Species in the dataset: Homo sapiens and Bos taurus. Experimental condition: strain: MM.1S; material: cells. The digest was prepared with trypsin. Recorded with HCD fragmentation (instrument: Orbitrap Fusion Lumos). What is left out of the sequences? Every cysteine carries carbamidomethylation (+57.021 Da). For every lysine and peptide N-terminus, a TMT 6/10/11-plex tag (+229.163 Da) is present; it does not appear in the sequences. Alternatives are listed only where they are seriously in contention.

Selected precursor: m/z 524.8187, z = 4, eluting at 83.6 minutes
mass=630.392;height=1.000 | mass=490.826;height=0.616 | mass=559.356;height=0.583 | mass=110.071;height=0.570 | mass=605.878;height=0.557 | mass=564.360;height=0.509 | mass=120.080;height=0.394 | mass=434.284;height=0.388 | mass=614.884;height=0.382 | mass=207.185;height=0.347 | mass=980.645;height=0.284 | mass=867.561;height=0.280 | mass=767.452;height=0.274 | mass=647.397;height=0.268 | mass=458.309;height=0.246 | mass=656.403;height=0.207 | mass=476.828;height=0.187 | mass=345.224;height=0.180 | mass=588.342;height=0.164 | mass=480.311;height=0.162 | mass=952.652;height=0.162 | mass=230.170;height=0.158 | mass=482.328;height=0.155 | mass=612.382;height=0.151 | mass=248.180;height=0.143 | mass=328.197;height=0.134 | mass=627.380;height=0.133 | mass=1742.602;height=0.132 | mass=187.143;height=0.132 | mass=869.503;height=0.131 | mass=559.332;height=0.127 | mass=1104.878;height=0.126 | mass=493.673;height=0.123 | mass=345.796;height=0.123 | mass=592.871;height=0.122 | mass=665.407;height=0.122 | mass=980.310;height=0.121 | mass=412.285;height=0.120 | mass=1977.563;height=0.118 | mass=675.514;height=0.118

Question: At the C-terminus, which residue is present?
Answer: R (arginine).

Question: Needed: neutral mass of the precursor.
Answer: It is 2095.246 Da, since (m/z − 1.00728) × 4 gives that value.

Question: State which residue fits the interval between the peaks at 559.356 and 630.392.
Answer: Subtraction gives 71.036, which matches the residue mass of alanine (A) (71.037).

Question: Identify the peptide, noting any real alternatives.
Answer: RLPVATIFTTHATLLGR (99%)

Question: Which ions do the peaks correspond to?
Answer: 110.071: H immonium; 120.080: F immonium; 230.170: whole tag; 328.197: y3-NH3; 345.224: y3; 434.284: b6²⁺; 458.309: y4; 482.328: b2-NH3; 490.826: b7²⁺; 559.356: y5; 564.360: b8²⁺; 605.878: b9-H2O²⁺; 612.382: y6-H2O; 614.884: b9²⁺; 630.392: y6; 656.403: b10-H2O²⁺; 665.407: b10²⁺; 767.452: y7; 867.561: b6; 952.652: a7; 980.645: b7

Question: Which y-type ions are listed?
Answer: y3, y4, y5, y6 and y7.